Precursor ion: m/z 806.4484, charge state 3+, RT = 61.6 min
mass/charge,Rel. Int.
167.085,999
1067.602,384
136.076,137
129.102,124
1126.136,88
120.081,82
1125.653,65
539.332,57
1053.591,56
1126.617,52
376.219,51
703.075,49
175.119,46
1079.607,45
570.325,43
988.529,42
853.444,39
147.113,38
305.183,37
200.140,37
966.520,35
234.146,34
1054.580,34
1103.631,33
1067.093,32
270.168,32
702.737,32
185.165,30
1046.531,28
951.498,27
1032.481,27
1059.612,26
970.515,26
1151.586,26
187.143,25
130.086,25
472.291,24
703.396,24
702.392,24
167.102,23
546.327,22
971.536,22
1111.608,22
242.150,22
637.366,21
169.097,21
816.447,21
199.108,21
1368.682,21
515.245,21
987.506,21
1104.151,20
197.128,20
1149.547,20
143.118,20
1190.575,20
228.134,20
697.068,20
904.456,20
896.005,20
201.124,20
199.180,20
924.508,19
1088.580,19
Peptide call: none found

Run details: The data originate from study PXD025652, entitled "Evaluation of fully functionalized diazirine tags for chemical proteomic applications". This sample is of Homo sapiens origin. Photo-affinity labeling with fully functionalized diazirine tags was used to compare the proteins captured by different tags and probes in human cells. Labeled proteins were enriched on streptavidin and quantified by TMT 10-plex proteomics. The protease used was trypsin. Peptides were fragmented with HCD and the spectra were recorded on Orbitrap Fusion Lumos.